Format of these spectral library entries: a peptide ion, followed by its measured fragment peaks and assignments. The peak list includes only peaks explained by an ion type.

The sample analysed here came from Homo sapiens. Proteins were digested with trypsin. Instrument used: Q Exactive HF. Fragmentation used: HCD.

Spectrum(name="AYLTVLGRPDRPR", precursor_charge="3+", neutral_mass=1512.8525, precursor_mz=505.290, mz=np.array([112.087, 136.075, 143.117, 157.108, 158.092, 171.112, 173.127, 175.118, 183.112, 187.143, 197.128, 201.123, 207.112, 215.138, 235.106, 249.158, 255.142, 272.170, 277.153, 348.190, 411.244, 428.270, 474.774, 475.267, 481.610, 483.779, 524.307, 524.804, 533.316, 574.833, 575.329, 583.838, 631.374, 631.870, 640.379, 713.391, 721.907]), relInt=np.array([3, 100, 5, 4, 3, 2, 8, 14, 3, 23, 3, 6, 87, 10, 36, 25, 4, 13, 12, 3, 2, 14, 3, 4, 3, 15, 3, 7, 13, 10, 22, 64, 15, 29, 56, 3, 8]), ann=["imm R-NH3", "imm Y", "LG-CO internal", "y1-H2O", "y1-NH3", "LG internal", "TV-CO internal", "y1", "TV-H2O internal", "LT-CO internal", "LT-H2O internal", "TV internal", "a2", "LT internal", "b2", "YL-CO internal", "y2-NH3", "y2", "YL internal", "b3", "y3-NH3", "y3", "y8-H2O 2+", "y8-NH3 2+", "y12 3+", "y8 2+", "y9-H2O 2+", "y9-NH3 2+", "y9 2+", "y10-H2O 2+", "y10-NH3 2+", "y10 2+", "y11-H2O 2+", "y11-NH3 2+", "y11 2+", "y12-NH3 2+", "y12 2+"])
How sure: 99%

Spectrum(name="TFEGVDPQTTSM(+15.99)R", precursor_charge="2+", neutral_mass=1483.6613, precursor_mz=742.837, mz=np.array([120.081, 175.118, 187.071, 221.128, 226.118, 249.122, 277.115, 378.164, 446.236, 611.280, 772.392, 836.392, 887.412, 951.407, 1107.504, 1236.546]), relInt=np.array([21, 8, 4, 100, 4, 44, 6, 7, 5, 6, 63, 65, 22, 20, 6, 5]), ann=["imm F", "y1", "EG internal", "a2", "PQ internal", "b2", "FE internal", "b3", "y4-CH4SO", "y5", "y7-CH4SO", "y7", "y8-CH4SO", "y8", "y10", "y11"])
How sure: 99%

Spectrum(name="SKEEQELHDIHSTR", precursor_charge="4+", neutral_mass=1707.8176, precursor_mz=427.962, mz=np.array([175.118, 198.123, 199.107, 201.123, 216.133, 229.117, 240.097, 241.626, 250.631, 253.092, 258.107, 276.166, 289.146, 298.167, 307.173, 326.841, 327.167, 345.178, 363.197, 364.686, 366.175, 424.208, 433.215, 449.550, 456.211, 474.218, 483.234, 489.758, 500.256, 545.273, 548.745, 554.278, 602.273, 609.299, 609.795, 613.339, 710.355, 728.365, 731.310, 865.424]), relInt=np.array([28, 12, 5, 21, 23, 14, 11, 11, 48, 32, 11, 18, 8, 8, 26, 7, 13, 12, 100, 13, 19, 13, 97, 7, 7, 8, 6, 24, 55, 18, 13, 10, 6, 7, 27, 49, 6, 66, 7, 12]), ann=["y1", "b2-H2O", "b2-NH3", "DI-CO internal", "b2", "DI internal", "EQ-H2O internal", "y4-H2O 2+", "y4 2+", "HD internal", "EQ internal", "y2", "y7 3+", "y5-H2O 2+", "y5 2+", "y8 3+", "b3-H2O", "b3", "y3", "y6 2+", "LHD internal", "y7-H2O 2+", "y7 2+", "b11 3+", "b4-H2O", "b4", "y4-NH3", "y8 2+", "y4", "y9-H2O 2+", "b9 2+", "y9 2+", "b5", "y10-H2O 2+", "y10-NH3 2+", "y5", "y6-H2O", "y6", "b6", "y7"])
How sure: 99%

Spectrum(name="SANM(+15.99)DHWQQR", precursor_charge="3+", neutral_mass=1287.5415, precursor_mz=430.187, mz=np.array([101.071, 104.053, 110.071, 112.087, 131.081, 159.076, 159.090, 175.118, 303.177, 377.688, 435.201, 508.719, 533.744, 557.230, 565.743, 569.260, 601.260, 617.314, 754.370, 869.396]), relInt=np.array([15, 4, 33, 7, 100, 25, 4, 34, 17, 16, 4, 7, 22, 10, 10, 7, 4, 33, 15, 7]), ann=["imm Q", "imm M", "imm H", "imm R-NH3", "a2", "b2", "imm W", "y1", "y2", "y5 2+", "y6 2+", "y7 2+", "y8-CH4SO 2+", "y8-NH3 2+", "y8 2+", "y9-CH4SO 2+", "y9 2+", "y4", "y5", "y6"])
How sure: 99%

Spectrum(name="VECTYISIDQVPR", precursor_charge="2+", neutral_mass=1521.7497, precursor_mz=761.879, mz=np.array([136.075, 175.118, 201.122, 229.118, 255.145, 272.171, 499.298, 614.319, 814.436, 927.517, 1090.573, 1294.626]), relInt=np.array([100, 56, 47, 41, 7, 37, 28, 7, 58, 60, 20, 12]), ann=["imm Y", "y1", "a2", "b2", "y2-NH3", "y2", "y4", "y5", "y7", "y8", "y9", "y11"])
How sure: 99%

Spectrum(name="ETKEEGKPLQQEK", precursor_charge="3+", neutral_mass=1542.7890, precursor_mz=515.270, mz=np.array([129.102, 130.087, 147.113, 183.149, 186.124, 203.103, 211.145, 212.140, 213.088, 230.150, 231.097, 240.098, 242.150, 257.125, 258.110, 258.145, 276.156, 297.157, 315.166, 339.202, 341.182, 359.194, 371.708, 386.206, 387.187, 404.214, 438.575, 444.209, 464.268, 467.263, 470.225, 472.255, 488.234, 509.268, 519.786, 532.274, 584.305, 593.311, 596.303, 599.265, 617.284, 625.819, 645.357, 656.284, 724.395, 725.385, 742.409, 784.383, 927.528]), relInt=np.array([100, 10, 10, 10, 15, 3, 5, 3, 4, 4, 2, 2, 2, 1, 2, 6, 4, 3, 1, 5, 4, 1, 35, 4, 6, 5, 3, 1, 3, 4, 11, 2, 1, 19, 2, 9, 5, 5, 6, 5, 1, 2, 14, 6, 1, 3, 47, 6, 2]), ann=["y1-H2O", "y1-NH3", "y1", "PL-CO internal", "GK internal", "a2", "PL internal", "TK-H2O internal", "b2-H2O", "TK internal", "b2", "QE-H2O internal", "LQ internal", "QQ internal", "QE internal", "y2-H2O", "y2", "EGK-H2O internal", "EGK internal", "PLQ internal", "b3-H2O", "b3", "y6 2+", "y3-H2O", "y3-NH3", "y3", "y11 3+", "KEEG internal", "y8 2+", "PLQQ internal", "b4-H2O", "y12 3+", "b4", "precursor-H2O 3+", "y9-H2O 2+", "y4", "y10-H2O 2+", "y10 2+", "PLQQE internal", "b5-H2O", "b5", "b11-H2O 2+", "y5", "b6-H2O", "y6-H2O", "y6-NH3", "y6", "b7-H2O", "y8"])
How sure: 99%